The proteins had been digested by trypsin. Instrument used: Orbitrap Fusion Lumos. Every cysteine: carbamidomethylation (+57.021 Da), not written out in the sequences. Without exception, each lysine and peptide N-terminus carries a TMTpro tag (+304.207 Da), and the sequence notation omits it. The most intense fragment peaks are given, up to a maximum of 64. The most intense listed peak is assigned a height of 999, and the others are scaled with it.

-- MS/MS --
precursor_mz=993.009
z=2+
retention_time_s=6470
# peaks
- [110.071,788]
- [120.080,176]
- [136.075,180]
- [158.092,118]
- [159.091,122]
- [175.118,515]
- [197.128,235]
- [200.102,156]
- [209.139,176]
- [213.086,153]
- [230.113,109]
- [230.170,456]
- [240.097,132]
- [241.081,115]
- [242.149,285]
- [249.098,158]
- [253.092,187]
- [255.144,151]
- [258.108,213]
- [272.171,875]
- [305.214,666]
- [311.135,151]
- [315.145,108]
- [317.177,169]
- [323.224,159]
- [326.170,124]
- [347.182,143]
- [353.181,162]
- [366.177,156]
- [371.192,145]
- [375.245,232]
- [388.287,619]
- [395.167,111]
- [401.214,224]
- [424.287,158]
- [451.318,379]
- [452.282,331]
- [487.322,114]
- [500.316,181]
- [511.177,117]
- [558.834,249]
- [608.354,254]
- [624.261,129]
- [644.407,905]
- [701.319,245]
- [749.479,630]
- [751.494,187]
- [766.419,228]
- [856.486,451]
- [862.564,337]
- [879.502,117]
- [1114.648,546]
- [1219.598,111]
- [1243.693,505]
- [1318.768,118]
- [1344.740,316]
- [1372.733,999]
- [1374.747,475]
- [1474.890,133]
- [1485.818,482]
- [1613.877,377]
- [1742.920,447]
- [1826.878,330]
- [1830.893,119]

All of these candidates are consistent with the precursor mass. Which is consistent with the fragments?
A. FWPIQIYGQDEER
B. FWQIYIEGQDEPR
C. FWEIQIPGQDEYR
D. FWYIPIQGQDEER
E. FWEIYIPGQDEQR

B

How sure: 0.99
Labelled peaks: 120.08 (Imm-F); 136.08 (Imm-Y); 158.09 (y1-NH3); 159.09 (Imm-W); 175.12 (y1); 255.14 (y2-NH3); 272.17 (y2); 305.21 (tag ion); 401.21 (y3); 424.29 (a1); 452.28 (b1); 701.32 (y6); 766.42 (b3); 879.50 (b4); 1219.60 (y10)